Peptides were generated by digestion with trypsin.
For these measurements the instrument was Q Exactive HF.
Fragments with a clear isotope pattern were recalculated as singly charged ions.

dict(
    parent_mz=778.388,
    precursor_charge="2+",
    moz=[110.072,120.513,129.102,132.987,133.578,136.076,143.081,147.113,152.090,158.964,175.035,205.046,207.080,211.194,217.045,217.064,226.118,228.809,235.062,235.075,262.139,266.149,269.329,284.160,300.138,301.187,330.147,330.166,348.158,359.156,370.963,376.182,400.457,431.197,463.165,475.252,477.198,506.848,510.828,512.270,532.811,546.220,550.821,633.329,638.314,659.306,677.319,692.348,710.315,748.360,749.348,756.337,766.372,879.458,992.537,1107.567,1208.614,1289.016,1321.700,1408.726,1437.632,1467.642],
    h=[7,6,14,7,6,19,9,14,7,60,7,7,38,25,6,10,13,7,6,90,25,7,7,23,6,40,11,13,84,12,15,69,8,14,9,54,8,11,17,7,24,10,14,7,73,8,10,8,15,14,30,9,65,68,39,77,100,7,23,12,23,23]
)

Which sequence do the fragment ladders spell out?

The neutral mass is 1554.761 Da for the 2+ precursor at m/z 778.388.

The y-ion series, read from the C-terminus, with a start of 19.018 (water plus a proton):
y1 147.113: +128.095 = K
y2 262.139: +115.026 = D
y3 376.182: +114.043 = N
y4 475.252: +99.070 = V
y5 638.314: +163.062 = Y
y6 766.372: +128.058 = Q
y7 879.458: +113.086 = L/I
y8 992.537: +113.079 = L/I
y9 1107.567: +115.030 = D
y10 1208.614: +101.047 = T
y11 1321.700: +113.086 = L/I
y12 1408.726: +87.026 = S
Difference between MH+ and the last y ion: 147.04 = M(+15.99)

b series (read from the N-terminus; start 1.007, a proton):
b2 235.075: +234.068 = possibly M(+15.99) + S (order not shown)
b3 348.158: +113.083 = L/I
b ion 677.319: +329.161 = a gap of unknown composition

The peptide matched here is M(ox)SLTDLIQYVNDK; its mass is calculated as 1554.760 Da. The steps do not tell L from I, so the letters chosen there are not shown by the ladders.

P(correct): 99%
Peaks accounted for:
1208.614,y10
235.075,b2
348.158,b3
1107.567,y9
638.314,y5
376.182,y3
879.458,y7
766.372,y6
475.252,y4
992.537,y8
207.080,a2
749.348,y6-NH3
262.139,y2
1321.700,y11
284.160,b3-CH4SO
136.076,immonium Y
748.360,y6-H2O
129.102,y1-H2O
147.113,y1
431.197,b4-H2O
330.166,internal LTD
1408.726,y12
359.156,y3-NH3
330.147,b3-H2O
546.220,b5-H2O
217.064,b2-H2O
677.319,b6
659.306,b6-H2O